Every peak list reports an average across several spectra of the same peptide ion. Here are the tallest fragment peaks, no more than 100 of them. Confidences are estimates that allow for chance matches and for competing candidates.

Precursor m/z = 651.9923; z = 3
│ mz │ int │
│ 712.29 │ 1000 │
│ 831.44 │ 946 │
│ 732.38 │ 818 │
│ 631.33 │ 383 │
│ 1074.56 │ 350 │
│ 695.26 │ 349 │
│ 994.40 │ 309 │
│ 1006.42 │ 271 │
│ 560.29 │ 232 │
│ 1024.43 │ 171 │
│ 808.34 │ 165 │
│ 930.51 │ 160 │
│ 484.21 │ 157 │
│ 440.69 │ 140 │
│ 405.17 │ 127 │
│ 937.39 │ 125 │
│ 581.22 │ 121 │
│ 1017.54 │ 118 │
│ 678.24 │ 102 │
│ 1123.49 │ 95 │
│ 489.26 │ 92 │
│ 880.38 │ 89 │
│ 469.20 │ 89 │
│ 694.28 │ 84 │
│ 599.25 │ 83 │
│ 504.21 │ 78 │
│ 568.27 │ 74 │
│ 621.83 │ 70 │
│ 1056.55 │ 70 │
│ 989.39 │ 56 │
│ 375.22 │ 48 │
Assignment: NPGNTNNPAGSVVTAANVEK [98%]
Monoisotopic mass: 1952.9552 Da | Matched intensity: 82% | Backbone bonds with an ion: 11 of 19 | Order not fixed by the main ion series: N1-T5, P8-A9, V18-K20
Identified fragments:
375.22  y3+
484.21  b5+
489.26  y4+
560.29  y5+
581.22  b6-NH3+
621.83  y13++
631.33  y6+
694.28  b7-H2O+
695.26  b7-NH3+
712.29  b7+
732.38  y7+
831.44  y8+
880.38  b9+
930.51  y9+
937.39  b10+
1006.42  b11-H2O+
1017.54  y10+
1024.43  b11+
1056.55  y11-H2O+
1074.56  y11+
1123.49  b12+

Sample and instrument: Biological source: Zea mays. Frag. method: CID.